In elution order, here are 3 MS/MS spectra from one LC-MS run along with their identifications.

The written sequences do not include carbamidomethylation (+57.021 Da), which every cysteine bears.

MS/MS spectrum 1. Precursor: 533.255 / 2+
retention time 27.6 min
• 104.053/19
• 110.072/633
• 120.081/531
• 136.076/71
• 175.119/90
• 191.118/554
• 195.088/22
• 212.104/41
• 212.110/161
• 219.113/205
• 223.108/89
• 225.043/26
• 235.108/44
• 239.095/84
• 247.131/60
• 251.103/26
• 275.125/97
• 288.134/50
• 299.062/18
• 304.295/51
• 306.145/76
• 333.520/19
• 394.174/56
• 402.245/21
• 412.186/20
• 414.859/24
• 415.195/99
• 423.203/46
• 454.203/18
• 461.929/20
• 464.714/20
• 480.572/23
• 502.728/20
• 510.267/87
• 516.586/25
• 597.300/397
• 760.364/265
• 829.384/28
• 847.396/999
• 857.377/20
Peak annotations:
- 175.119: y1 +R
- 510.267: y4 +STF
- 597.300: y5 +S
- 760.364: y6 +Y
- 847.396: y7 +S
- 219.113: b2 +AF
- 306.145: b3 +S
- 829.384: y7-H2O
- 415.195: y7-H2O++
- 288.134: b3-H2O
- 191.118: a2
- 223.108: int(SY-CO)
- 235.108: int(FS)
- 251.103: int(SY)
- 120.081: immonium F
- 136.076: immonium Y
Ranked matches: {"AFSYSSTFR": "almost certain, 99%"}

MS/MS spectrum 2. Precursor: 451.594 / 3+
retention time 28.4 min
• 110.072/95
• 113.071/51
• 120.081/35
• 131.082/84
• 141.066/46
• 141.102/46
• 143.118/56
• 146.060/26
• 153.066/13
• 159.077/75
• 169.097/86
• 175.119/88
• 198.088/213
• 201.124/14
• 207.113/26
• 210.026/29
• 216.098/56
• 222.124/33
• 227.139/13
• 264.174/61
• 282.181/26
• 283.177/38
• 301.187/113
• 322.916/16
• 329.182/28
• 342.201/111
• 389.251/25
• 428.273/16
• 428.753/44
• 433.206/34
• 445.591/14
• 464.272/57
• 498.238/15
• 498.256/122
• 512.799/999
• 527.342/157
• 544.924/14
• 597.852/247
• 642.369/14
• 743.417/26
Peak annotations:
- 175.119: y1 +R
- 428.273: y3 +PR
- 527.342: y4 +V
- 264.174: y4++
- 642.369: y5 +D
- 743.417: y6 +T
- 428.753: y7++ +I
- 464.272: y8++ +A
- 512.799: y9++ +P
- 597.852: y11++ +GL
- 159.077: b2 +GT
- 216.098: b3 +G
- 329.182: b4 +L
- 141.066: b2-H2O
- 198.088: b3-H2O
- 131.082: a2
- 301.187: a4
- 445.591: precursor-H2O+++
- 141.102: int(PA-CO)
- 169.097: int(PA)
- 282.181: int(LPA)
- 498.256: int(PAITD)
Ranked matches: {"GTGLPAITDVPRR": "almost certain, 99%"}

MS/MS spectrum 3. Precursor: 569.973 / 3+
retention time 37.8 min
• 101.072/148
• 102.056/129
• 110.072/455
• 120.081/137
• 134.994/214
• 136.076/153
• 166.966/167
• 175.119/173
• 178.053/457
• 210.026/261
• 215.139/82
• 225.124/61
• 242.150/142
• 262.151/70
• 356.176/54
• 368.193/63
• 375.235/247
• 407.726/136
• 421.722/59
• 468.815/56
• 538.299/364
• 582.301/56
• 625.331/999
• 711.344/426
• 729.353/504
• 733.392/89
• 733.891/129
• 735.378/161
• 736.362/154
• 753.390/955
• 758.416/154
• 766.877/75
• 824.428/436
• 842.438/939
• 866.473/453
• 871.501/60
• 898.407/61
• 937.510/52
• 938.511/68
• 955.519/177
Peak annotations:
- 175.119: y1 +R
- 262.151: y2 +S
- 375.235: y3 +L
- 538.299: y4 +Y
- 625.331: y5 +S
- 753.390: y6 +Q
- 866.473: y7 +I
- 733.392: y12++
- 729.353: b6
- 842.438: b7 +I
- 421.722: b7++
- 955.519: b8 +I
- 735.378: y6-H2O
- 736.362: y6-NH3
- 368.193: y6-H2O++
- 225.124: b2-H2O
- 582.301: b5-H2O
- 711.344: b6-H2O
- 356.176: b6-H2O++
- 824.428: b7-H2O
- 937.510: b8-H2O
- 102.056: a1
- 215.139: a2
- 242.150: int(IQ)
- 101.072: immonium Q
- 136.076: immonium Y
- 733.891: y12++ 13C
Ranked matches: {"ELSRNEIIQSYLSR": "almost certain, 99%"}

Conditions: Sample from Homo sapiens. Recorded for this sample: strain: U2OS; material: cells; method: Q Exactive HF; fraction: F5. Protease: trypsin. The data were collected using HCD fragmentation.